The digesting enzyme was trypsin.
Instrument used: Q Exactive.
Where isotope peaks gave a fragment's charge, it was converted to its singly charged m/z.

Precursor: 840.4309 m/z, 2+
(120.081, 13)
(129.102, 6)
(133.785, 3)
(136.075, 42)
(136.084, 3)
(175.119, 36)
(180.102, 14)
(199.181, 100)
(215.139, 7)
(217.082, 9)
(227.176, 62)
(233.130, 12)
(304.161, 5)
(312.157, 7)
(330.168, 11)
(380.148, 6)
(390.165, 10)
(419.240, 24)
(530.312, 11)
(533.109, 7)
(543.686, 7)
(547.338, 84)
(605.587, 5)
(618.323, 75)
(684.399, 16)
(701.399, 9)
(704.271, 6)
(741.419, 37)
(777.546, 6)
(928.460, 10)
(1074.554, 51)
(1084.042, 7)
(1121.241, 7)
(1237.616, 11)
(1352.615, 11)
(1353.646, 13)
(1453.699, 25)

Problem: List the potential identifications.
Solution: ILTDYGFEGHPFRK 99%

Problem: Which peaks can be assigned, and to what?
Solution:
547.338: y4
684.399: y5
741.419: y6
1074.554: y9
1237.616: y10
1453.699: y12
227.176: b2
129.102: y1-H2O
530.312: y4-NH3
199.181: a2
215.139: int(LT)
217.082: int(TD)
312.157: int(LTD-H2O)
330.168: int(LTD)
380.148: int(TDY)
120.081: imm. F
136.075: imm. Y

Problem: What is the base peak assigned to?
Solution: m/z 199.181, ion a2, the first 2 residues (IL), charge 1+, minus CO.

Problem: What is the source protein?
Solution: NADH dehydrogenase [ubiquinone] iron-sulfur protein 3, mitochondrial (Ndufs3, Q9DCT2), residues 186 to 199.

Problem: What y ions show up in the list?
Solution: y4, y5, y6, y9, y10 and y12.